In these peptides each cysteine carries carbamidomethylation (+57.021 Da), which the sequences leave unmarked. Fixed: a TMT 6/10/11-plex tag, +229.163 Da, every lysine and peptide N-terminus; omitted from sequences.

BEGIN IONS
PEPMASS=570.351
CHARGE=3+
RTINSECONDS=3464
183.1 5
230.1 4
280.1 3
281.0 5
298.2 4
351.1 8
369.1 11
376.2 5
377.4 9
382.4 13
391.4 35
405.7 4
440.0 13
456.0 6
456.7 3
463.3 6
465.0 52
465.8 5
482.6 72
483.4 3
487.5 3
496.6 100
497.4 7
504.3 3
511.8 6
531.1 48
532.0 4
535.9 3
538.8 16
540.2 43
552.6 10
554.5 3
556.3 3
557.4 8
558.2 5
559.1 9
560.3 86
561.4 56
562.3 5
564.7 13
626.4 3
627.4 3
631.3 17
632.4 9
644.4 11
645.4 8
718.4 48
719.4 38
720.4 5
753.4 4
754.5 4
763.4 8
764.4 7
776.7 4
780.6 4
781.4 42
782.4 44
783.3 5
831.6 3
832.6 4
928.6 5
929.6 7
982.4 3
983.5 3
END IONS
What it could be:
1) TLISHPISAPSK: 99%
Modifications: only the fixed ones; Calculated mass: 1708.0289 Da; Bonds covered: 9 of 11; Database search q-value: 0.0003; Source protein: Polycomb protein SCMH1 (SCMH1, Q96GD3); Position in protein: 287-298; Residues whose order the peaks leave open: T1-I3
Matched peaks:
- 376.2: y1
- 463.3: y2
- 560.3: y3
- 631.3: y4
- 718.4: y5
- 831.6: y6
- 928.6: y7
- 465.0: y7++
- 557.4: b3
- 644.4: b4
- 781.4: b5
- 391.4: b5++
- 440.0: b6++
- 496.6: b7++
- 540.2: b8++
- 626.4: b4-H2O
- 763.4: b5-H2O
- 382.4: b5-H2O++
- 753.4: a5
- 564.7: p-H2O+++
- 632.4: y4 iso1

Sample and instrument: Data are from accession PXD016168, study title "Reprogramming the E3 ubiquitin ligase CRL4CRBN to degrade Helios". Sample from Homo sapiens. Sample conditions: run type: fraction series; strain: Jurkat; material: cells; health: T-cell acute lymphoblastic leukemia cell line; time: 4 hours; tmt channels: vehicle (DMSO) x3, ALV1 1 µM, ALV2 1 µM; fraction: 5. Cleavage enzyme: trypsin. Peptides were fragmented with CID and the spectra were recorded on Orbitrap Fusion Lumos. Fragment masses are of low resolution, good to about 0.5 m/z.